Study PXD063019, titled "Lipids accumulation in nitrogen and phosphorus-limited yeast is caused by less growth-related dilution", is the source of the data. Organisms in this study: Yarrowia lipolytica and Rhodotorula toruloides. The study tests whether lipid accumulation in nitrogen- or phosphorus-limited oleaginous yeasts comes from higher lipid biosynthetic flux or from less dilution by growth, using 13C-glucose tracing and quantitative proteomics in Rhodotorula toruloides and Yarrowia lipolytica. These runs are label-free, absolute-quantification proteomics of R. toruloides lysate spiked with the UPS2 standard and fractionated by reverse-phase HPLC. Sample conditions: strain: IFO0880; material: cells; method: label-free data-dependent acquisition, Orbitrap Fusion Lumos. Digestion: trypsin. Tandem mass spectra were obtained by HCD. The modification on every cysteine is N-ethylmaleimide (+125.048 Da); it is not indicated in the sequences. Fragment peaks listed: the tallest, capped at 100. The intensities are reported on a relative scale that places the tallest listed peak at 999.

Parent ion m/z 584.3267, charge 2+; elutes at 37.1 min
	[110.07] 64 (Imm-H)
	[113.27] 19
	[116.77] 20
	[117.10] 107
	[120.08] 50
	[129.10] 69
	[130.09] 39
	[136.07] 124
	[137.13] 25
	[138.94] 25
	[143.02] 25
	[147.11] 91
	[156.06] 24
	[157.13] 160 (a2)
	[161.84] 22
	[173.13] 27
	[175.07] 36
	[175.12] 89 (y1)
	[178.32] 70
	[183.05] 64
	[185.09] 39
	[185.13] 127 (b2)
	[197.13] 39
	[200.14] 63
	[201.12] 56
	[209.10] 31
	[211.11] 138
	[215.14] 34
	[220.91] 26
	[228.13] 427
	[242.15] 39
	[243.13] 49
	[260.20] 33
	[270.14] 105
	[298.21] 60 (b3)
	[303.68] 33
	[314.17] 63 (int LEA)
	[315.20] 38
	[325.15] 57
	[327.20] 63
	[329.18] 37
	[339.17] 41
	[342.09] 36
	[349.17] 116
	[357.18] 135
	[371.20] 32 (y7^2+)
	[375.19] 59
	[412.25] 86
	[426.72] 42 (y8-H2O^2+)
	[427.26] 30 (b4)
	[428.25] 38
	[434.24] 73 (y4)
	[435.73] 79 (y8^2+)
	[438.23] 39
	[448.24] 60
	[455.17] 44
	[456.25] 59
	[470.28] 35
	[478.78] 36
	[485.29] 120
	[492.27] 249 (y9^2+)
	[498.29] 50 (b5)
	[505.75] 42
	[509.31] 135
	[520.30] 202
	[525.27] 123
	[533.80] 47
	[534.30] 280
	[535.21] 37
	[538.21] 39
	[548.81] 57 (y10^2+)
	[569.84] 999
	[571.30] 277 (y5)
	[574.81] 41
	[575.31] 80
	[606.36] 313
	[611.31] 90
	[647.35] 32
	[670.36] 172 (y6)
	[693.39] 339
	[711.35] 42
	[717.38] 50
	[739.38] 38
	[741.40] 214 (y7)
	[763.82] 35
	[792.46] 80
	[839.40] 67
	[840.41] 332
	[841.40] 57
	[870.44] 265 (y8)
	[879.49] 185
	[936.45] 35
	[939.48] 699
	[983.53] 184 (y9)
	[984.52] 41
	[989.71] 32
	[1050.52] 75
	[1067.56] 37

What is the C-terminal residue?
The residue is arginine (R).

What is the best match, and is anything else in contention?
ALLEAVHSATR (prob. 99%)